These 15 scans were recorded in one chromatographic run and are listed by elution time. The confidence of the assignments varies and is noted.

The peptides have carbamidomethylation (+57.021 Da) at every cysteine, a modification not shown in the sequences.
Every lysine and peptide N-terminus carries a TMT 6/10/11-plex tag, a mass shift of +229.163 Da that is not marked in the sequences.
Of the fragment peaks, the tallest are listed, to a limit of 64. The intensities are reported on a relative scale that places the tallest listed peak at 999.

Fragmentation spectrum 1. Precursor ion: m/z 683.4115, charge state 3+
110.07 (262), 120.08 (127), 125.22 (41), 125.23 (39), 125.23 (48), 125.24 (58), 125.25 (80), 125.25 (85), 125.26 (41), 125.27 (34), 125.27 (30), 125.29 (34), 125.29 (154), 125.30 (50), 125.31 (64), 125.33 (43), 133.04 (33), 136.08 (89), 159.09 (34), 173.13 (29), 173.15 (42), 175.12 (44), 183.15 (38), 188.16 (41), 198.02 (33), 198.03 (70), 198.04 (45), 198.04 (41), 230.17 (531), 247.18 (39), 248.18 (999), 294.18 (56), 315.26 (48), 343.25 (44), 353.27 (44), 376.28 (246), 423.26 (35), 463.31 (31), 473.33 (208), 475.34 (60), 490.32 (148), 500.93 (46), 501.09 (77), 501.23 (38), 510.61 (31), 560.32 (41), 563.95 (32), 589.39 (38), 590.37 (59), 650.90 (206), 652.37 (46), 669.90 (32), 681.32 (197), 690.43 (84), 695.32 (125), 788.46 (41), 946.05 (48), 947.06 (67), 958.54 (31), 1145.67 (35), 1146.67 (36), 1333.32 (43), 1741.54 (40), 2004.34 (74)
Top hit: FNHSLYNLKPK - weak, 60%
Explained peaks:
- intact tag, 230.17
- imm. H, 110.07
- y1, 376.28
- y2, 473.33
- imm. F, 120.08
- imm. Y, 136.08
- b9 2+, 788.46

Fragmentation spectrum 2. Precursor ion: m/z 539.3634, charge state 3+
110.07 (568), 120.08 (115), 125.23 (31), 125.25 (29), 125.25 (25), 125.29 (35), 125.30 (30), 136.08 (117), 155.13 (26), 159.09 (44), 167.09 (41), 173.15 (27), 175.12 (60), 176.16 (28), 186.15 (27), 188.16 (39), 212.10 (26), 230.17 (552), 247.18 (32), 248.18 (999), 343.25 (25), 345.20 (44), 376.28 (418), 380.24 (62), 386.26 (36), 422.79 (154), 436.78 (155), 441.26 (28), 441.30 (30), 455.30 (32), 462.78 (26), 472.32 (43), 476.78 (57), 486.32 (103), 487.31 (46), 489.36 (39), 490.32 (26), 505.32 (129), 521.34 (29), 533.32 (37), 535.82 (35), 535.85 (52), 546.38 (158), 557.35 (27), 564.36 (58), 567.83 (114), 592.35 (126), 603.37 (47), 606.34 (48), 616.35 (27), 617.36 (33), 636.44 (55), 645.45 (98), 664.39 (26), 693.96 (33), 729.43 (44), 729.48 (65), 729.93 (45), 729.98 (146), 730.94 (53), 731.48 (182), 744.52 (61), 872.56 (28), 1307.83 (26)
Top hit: DKGIVVGIK - very strong, 99%
Matched intensity: 35%
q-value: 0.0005
Order not fixed by the main ion series: K2-G3
Explained peaks:
- intact tag, 230.17
- y1, 376.28
- a3, 731.48
- y3, 546.38
- b4 2+, 436.78
- b5 2+, 486.32
- y4, 645.45
- b3 2+, 380.24
- y5, 744.52
- b7 2+, 564.36
- y8 2+, 636.44
- b6 2+, 535.85
- b1, 345.20
- y2, 489.36
- b4, 872.56

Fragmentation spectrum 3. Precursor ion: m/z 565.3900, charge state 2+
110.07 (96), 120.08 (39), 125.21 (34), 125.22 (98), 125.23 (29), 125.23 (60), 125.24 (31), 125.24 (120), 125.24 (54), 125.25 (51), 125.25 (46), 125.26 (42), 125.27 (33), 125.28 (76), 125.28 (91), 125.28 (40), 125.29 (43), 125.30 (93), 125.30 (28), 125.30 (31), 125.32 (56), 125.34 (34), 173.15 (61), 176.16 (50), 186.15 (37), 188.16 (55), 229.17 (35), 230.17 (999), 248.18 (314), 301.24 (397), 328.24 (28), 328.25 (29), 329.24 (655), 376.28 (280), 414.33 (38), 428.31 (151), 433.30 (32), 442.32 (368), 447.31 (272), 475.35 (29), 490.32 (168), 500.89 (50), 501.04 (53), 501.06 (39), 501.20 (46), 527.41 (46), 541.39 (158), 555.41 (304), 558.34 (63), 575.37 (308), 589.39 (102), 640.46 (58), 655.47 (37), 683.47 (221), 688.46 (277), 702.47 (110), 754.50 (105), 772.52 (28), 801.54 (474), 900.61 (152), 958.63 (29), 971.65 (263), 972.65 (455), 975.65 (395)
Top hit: VVLVGGK - very strong, 99%
Matched intensity: 41%
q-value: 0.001
Order not fixed by the main ion series: none
Explained peaks:
- intact tag, 230.17
- b1, 329.24
- y6, 801.54
- a1, 301.24
- y1, 376.28
- y3, 490.32
- b3, 541.39
- b2, 428.31
- y5, 702.47
- b6, 754.50
- y4, 589.39
- b4, 640.46
- y2, 433.30

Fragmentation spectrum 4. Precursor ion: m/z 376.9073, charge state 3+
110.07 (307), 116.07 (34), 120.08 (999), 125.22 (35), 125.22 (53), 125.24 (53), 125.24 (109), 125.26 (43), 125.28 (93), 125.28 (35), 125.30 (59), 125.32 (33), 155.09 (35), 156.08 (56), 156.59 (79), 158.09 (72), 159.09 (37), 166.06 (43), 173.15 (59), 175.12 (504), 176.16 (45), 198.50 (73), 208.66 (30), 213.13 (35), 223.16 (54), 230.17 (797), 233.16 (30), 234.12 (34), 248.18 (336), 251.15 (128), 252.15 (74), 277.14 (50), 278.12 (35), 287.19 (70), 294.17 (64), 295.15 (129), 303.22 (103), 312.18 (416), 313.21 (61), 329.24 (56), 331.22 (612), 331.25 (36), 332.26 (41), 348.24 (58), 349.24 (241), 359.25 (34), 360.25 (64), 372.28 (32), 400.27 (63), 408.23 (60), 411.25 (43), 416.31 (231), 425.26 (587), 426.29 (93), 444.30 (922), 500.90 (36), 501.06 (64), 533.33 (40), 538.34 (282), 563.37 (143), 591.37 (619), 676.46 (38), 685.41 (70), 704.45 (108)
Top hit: TIFLLHR - very strong, 99%
Matched intensity: 75%
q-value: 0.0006
Order not fixed by the main ion series: none
Explained peaks:
- imm. F, 120.08
- b2, 444.30
- intact tag, 230.17
- b3, 591.37
- b1, 331.22
- y3, 425.26
- y1, 175.12
- y2, 312.18
- imm. H, 110.07
- y4, 538.34
- a2, 416.31
- a3, 563.37
- y2-NH3, 295.15
- internal LH, 251.15
- b4, 704.45
- a1, 303.22
- b2-H2O, 426.29
- y2 2+, 156.59
- y1-NH3, 158.09
- y5, 685.41
- y2-H2O, 294.17
- y3-NH3, 408.23
- internal LH-CO, 223.16
- a4, 676.46
- y3 2+, 213.13

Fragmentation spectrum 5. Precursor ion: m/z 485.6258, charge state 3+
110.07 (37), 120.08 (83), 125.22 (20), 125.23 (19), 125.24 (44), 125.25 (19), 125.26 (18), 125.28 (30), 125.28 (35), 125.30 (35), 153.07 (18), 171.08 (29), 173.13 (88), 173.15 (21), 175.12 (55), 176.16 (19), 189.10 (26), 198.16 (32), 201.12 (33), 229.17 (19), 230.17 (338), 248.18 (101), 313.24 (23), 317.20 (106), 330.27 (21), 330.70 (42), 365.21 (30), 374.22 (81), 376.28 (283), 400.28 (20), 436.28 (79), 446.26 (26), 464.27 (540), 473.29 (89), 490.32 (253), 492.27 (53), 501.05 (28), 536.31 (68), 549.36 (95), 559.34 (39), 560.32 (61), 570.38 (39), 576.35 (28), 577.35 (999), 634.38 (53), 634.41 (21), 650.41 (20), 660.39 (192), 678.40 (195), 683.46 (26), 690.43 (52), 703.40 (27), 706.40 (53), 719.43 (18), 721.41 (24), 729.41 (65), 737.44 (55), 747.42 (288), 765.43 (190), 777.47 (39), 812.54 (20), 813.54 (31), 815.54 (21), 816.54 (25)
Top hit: SFITSISNK - very strong, 99%
Matched intensity: 75%
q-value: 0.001
Order not fixed by the main ion series: I6-S7
Explained peaks:
- b3, 577.35
- b2, 464.27
- intact tag, 230.17
- b5-H2O, 747.42
- y1, 376.28
- y2, 490.32
- b4, 678.40
- b4-H2O, 660.39
- b5, 765.43
- b1, 317.20
- a3, 549.36
- y2-NH3, 473.29
- internal SI-CO, 173.13
- imm. F, 120.08
- a2, 436.28
- y3-NH3, 560.32
- a5, 737.44
- y4, 690.43
- y5, 777.47
- b3-H2O, 559.34
- internal SI, 201.12
- b2-H2O, 446.26
- a4, 650.41

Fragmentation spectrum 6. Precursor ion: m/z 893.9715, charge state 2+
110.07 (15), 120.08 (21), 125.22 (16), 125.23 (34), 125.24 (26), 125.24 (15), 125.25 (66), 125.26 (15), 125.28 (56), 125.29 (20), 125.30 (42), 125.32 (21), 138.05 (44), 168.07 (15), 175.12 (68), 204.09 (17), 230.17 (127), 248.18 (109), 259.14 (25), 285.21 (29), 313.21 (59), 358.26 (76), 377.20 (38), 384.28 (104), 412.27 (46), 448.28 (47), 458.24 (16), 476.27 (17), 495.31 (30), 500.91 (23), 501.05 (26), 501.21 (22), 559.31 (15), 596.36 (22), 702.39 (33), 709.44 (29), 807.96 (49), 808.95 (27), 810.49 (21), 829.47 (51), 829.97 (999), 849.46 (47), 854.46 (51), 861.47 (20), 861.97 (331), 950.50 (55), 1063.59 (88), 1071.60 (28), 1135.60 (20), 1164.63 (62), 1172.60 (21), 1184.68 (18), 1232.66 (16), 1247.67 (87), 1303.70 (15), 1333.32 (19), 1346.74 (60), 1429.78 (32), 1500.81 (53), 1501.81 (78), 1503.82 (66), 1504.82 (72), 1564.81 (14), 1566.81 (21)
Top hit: M(ox)VM(ox)TLTFGGIQATR - strong, 90%
Matched intensity: 32%
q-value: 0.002
Order not fixed by the main ion series: G8-T13
Explained peaks:
- p-CH4SO 2+, 861.97
- intact tag, 230.17
- y10, 1063.59
- y12-CH4SO, 1247.67
- y1, 175.12
- y11, 1164.63
- y13-CH4SO, 1346.74
- y9, 950.50
- a2, 448.28
- y8, 849.46
- b2-CH4SO, 412.27
- b1, 377.20
- y7, 702.39
- y2-NH3, 259.14
- imm. F, 120.08
- b9-CH4SO, 1135.60
- b2, 476.27
- y4-NH3, 458.24
- b3-CH4SO, 559.31

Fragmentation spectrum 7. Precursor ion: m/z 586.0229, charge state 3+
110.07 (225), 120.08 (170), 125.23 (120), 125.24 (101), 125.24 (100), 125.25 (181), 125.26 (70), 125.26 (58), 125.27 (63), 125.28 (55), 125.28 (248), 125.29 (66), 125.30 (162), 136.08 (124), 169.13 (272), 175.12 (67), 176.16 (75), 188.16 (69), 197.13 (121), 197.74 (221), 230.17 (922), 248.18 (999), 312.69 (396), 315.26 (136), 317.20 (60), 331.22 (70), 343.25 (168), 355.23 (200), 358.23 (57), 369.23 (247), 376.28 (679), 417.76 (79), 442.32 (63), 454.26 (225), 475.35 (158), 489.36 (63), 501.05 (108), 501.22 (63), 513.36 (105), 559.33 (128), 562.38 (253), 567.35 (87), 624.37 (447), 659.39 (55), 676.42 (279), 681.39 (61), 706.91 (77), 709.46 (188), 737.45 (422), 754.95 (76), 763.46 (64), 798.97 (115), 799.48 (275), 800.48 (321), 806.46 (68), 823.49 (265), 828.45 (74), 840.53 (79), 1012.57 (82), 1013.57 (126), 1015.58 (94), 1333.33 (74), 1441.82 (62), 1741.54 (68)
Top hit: SHLGLPVFNSVK - very strong, 99%
Matched intensity: 47%
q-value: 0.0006
Order not fixed by the main ion series: none
Explained peaks:
- intact tag, 230.17
- y1, 376.28
- b4, 624.37
- b5, 737.45
- b4 2+, 312.69
- y4, 676.42
- y5, 823.49
- y3, 562.38
- b5 2+, 369.23
- imm. H, 110.07
- b2, 454.26
- a5, 709.46
- imm. F, 120.08
- y2, 475.35
- b3, 567.35
- b6 2+, 417.76
- y5-NH3, 806.46
- b1, 317.20
- y4-NH3, 659.39

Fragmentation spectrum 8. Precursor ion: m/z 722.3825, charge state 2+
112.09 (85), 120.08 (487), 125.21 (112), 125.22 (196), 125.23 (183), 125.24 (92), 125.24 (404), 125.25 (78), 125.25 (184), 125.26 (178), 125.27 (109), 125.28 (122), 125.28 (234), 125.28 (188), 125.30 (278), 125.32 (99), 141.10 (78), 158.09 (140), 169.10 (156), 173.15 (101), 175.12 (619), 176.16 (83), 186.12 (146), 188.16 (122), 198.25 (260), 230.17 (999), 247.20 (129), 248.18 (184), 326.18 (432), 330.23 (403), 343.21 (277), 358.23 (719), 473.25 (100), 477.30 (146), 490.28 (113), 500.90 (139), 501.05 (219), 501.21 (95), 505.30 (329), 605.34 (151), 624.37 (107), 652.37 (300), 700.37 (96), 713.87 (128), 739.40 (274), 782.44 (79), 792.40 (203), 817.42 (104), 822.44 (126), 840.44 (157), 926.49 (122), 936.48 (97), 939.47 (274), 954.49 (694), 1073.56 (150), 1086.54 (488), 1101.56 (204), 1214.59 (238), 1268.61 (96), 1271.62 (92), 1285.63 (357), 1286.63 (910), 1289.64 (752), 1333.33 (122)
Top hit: QFFSTNFPAR - very strong, 99%
Matched intensity: 55%
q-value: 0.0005
Order not fixed by the main ion series: P8-A9
Explained peaks:
- intact tag, 230.17
- b1, 358.23
- b6, 954.49
- y1, 175.12
- y9, 1086.54
- imm. F, 120.08
- y3-NH3, 326.18
- a1, 330.23
- b2, 505.30
- b3, 652.37
- y3, 343.21
- y8, 939.47
- b4, 739.40
- b7, 1101.56
- y7, 792.40
- b5, 840.44
- internal PA, 169.10
- a7, 1073.56
- a2, 477.30
- y1-NH3, 158.09
- p-NH3 2+, 713.87
- b5-H2O, 822.44
- a6, 926.49
- y4, 490.28
- a3, 624.37
- y4-NH3, 473.25
- b6-H2O, 936.48
- imm. R-NH3, 112.09
- internal PA-CO, 141.10

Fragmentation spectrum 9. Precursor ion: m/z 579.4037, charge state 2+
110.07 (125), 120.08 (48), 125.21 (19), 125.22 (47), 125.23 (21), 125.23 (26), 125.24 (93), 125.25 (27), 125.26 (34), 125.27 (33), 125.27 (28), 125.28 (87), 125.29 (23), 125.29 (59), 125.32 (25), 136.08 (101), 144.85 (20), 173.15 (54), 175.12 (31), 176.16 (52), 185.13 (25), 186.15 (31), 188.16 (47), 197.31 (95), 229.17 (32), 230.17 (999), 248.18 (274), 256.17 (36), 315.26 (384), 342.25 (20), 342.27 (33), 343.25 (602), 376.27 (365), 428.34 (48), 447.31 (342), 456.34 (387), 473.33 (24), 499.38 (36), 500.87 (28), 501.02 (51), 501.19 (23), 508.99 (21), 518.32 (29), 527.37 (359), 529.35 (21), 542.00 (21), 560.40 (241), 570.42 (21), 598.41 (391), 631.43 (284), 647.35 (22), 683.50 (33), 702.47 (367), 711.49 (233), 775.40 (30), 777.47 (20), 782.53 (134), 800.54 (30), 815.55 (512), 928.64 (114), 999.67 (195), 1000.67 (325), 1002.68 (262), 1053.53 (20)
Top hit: ILAALAK - weak, 50%; alternatively IIAALAK - weak, 50%
Explained peaks (best match):
- intact tag, 230.17
- b1, 343.25
- y6, 815.55
- b4, 598.41
- b2, 456.34
- a1, 315.26
- y5, 702.47
- y1, 376.27
- b3, 527.37
- y2, 447.31
- y4, 631.43
- y3, 560.40
- b5, 711.49
- b6, 782.53
- a2, 428.34
- internal LAA, 256.17
- a3, 499.38
- a5, 683.50
- internal LA, 185.13
- a4, 570.42

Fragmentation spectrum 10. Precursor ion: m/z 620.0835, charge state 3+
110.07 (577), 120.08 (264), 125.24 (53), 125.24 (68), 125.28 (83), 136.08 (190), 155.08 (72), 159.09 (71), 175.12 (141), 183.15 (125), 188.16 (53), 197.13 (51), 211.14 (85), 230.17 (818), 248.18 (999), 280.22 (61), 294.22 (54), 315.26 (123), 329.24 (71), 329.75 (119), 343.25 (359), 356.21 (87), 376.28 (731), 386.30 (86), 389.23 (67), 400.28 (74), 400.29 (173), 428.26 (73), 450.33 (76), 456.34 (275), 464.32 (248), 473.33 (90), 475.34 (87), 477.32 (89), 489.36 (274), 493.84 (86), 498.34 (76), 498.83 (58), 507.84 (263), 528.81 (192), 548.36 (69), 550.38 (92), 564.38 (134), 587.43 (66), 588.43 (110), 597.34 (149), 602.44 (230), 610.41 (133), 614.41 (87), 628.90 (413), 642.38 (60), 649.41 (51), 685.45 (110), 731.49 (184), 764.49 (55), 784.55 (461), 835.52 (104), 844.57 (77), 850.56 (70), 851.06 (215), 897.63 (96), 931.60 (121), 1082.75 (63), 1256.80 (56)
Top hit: KVLQSLELLK - very strong, 99%
Matched intensity: 38%
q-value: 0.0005
Order not fixed by the main ion series: V2-L3
Explained peaks:
- intact tag, 230.17
- y1, 376.28
- b7 2+, 628.90
- y2, 489.36
- b5 2+, 507.84
- b4 2+, 464.32
- y3, 602.44
- y4, 731.49
- b3 2+, 400.29
- b6 2+, 564.38
- y6, 931.60
- b8 2+, 685.45
- p-NH3 3+, 614.41
- y5, 844.57
- b1, 587.43
- b5-H2O 2+, 498.83
- b7, 1256.80
- b1 2+, 294.22

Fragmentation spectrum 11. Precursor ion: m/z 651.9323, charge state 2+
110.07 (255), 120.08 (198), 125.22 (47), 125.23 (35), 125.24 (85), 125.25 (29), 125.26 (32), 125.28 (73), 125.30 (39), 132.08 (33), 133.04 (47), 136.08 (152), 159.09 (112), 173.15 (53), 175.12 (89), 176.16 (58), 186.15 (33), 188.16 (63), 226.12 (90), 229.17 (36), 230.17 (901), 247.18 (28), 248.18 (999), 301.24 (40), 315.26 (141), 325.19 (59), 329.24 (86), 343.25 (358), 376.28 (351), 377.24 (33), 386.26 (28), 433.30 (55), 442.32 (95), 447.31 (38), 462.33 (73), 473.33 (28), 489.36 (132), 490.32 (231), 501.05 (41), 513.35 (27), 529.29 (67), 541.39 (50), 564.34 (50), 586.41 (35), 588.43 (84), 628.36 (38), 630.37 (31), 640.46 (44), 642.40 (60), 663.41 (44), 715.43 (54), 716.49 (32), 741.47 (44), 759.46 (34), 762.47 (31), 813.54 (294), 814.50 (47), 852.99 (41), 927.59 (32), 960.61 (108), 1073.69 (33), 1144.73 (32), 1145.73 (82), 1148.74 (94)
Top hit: VLVVVMGK - strong, 90%
Matched intensity: 26%
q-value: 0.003
Order not fixed by the main ion series: none
Explained peaks:
- intact tag, 230.17
- y1, 376.28
- b2, 442.32
- b1, 329.24
- y2, 433.30
- y3, 564.34
- b3, 541.39
- b4, 640.46
- y4, 663.41
- a1, 301.24
- b7, 927.59
- y5, 762.47
Looks chimeric with: LFPQVIK, 2+, precursor 651.93. Ions: y2 489.36, b2 490.32, y3 588.43, b4 715.43, y4 716.49, y5 813.54, b5 814.50, y6 960.61

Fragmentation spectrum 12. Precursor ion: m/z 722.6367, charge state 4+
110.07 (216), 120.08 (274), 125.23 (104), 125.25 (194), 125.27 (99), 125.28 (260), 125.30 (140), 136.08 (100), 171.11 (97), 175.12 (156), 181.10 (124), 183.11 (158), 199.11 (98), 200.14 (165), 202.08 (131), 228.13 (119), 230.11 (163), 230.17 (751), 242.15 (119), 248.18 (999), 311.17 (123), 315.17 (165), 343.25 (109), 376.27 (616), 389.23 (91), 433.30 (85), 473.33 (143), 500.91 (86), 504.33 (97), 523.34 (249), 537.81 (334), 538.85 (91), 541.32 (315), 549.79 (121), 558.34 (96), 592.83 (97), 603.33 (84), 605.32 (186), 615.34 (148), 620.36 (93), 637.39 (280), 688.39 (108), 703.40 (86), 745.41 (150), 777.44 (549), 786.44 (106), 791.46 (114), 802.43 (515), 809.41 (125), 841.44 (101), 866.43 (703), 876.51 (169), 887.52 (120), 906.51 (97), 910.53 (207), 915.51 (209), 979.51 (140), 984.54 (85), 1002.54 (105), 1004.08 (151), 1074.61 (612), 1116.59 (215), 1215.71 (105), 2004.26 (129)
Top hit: M(ox)LDFGGLSNLQVTQPTVGM(ox)NFK - strong, 90%
Matched intensity: 52%
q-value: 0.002
Order not fixed by the main ion series: M1-D3, F4-G5, S8-V17, G18-M19
Explained peaks:
- intact tag, 230.17
- b6, 866.43
- y1, 376.27
- y8-CH4SO, 1074.61
- y5-CH4SO, 777.44
- b6-CH4SO, 802.43
- b3-CH4SO, 541.32
- y3, 637.39
- imm. F, 120.08
- y2, 523.34
- b9-CH4SO, 1116.59
- b7-CH4SO, 915.51
- b3, 605.32
- y6-CH4SO, 876.51
- internal LSN, 315.17
- b5-CH4SO, 745.41
- b7, 979.51
- b5, 809.41
- internal GGL, 228.13
- b4-CH4SO, 688.39
- y16-H2O 2+, 1002.54
- y5, 841.44
- y3-NH3, 620.36

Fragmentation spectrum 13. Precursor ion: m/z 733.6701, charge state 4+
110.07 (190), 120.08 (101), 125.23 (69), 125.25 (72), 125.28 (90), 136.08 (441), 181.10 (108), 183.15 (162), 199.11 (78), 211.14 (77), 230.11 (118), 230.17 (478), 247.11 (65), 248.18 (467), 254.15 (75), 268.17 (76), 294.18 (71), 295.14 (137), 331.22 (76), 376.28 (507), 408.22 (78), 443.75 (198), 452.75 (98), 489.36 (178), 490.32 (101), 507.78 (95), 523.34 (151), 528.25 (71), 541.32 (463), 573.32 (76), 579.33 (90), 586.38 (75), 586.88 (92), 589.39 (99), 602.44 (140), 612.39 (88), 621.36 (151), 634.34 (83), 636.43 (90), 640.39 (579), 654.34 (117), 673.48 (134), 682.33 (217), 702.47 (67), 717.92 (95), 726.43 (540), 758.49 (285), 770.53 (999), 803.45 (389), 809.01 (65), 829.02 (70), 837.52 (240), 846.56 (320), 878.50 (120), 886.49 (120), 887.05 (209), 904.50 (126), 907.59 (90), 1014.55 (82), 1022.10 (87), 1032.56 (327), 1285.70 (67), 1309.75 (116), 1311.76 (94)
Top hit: M(ox)LDVYTQIASIPIGYNHPALLK - strong, 90%
Matched intensity: 54%
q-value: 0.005
Order not fixed by the main ion series: M1-I11, P12-I13, G14-N16
Explained peaks:
- y5, 770.53
- b4-CH4SO, 640.39
- y11 2+, 726.43
- y1, 376.28
- intact tag, 230.17
- b3-CH4SO, 541.32
- imm. Y, 136.08
- b5-CH4SO, 803.45
- b7-CH4SO, 1032.56
- internal PIGYNH, 682.33
- imm. H, 110.07
- y2, 489.36
- y9 2+, 621.36
- y3, 602.44
- y4, 673.48
- b6-CH4SO, 904.50
- y11-NH3 2+, 717.92
- y6, 907.59
- internal PIG, 268.17

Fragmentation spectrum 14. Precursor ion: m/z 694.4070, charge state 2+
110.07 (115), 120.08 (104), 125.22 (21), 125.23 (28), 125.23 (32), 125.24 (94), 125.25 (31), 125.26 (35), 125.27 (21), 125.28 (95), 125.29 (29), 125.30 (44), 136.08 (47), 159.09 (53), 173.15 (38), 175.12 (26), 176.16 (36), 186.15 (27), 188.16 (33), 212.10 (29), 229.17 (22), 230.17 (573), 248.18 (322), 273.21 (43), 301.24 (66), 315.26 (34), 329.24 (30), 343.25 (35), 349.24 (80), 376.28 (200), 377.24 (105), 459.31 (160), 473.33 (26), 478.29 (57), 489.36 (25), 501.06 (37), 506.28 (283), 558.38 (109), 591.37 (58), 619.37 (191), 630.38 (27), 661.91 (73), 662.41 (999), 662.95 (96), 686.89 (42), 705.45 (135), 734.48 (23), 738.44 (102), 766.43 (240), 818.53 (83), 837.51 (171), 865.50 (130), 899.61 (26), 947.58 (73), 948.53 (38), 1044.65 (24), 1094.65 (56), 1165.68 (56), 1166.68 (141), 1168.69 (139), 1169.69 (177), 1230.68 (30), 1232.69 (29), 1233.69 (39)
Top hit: FELFVM(ox)K - very strong, 99%
Matched intensity: 61%
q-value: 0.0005
Order not fixed by the main ion series: none
Explained peaks:
- p-CH4SO 2+, 662.41
- intact tag, 230.17
- b2, 506.28
- b4, 766.43
- y1, 376.28
- b3, 619.37
- a5, 837.51
- y2-CH4SO, 459.31
- y4-CH4SO, 705.45
- b5, 865.50
- y3-CH4SO, 558.38
- b1, 377.24
- imm. F, 120.08
- a4, 738.44
- y5-CH4SO, 818.53
- a1, 349.24
- y6-CH4SO, 947.58
- a3, 591.37
- a2, 478.29
- b6-CH4SO, 948.53

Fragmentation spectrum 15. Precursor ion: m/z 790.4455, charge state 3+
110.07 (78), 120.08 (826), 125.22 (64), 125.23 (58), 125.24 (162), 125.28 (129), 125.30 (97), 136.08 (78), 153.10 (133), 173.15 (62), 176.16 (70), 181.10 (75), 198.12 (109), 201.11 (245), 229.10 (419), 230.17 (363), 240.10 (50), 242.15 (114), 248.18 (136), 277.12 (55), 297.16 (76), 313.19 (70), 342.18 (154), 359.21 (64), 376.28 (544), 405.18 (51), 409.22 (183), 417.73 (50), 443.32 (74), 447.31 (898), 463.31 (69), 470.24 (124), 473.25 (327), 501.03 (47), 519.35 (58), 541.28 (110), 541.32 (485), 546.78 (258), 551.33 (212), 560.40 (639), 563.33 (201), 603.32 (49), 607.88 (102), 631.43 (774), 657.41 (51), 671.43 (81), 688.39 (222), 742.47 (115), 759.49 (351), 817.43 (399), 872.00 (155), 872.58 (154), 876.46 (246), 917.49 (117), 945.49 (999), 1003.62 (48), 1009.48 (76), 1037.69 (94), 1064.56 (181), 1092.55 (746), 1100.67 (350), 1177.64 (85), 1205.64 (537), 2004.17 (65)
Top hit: M(ox)LDFEQFLPMLQAIAK - strong, 90%
Matched intensity: 64%
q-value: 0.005
Order not fixed by the main ion series: M1-Q6, F7-L8
Explained peaks:
- b6-CH4SO, 945.49
- y2, 447.31
- imm. F, 120.08
- y4, 631.43
- b7-CH4SO, 1092.55
- y3, 560.40
- y1, 376.28
- b8-CH4SO, 1205.64
- b3-CH4SO, 541.32
- b5-CH4SO, 817.43
- intact tag, 230.17
- y5, 759.49
- y8, 1100.67
- b4-CH4SO, 688.39
- y6, 872.58
- internal LPM, 342.18
- internal PMLQ, 470.24
- y5-NH3, 742.47
- internal PMLQA, 541.28
- b6, 1009.48
- internal LQA, 313.19
- internal FEQ, 405.18
- y7, 1003.62

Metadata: This sample is of Gadus morhua origin. Experimental condition: material: liver. The proteins underwent trypsin digestion. Instrument: Q Exactive, HCD.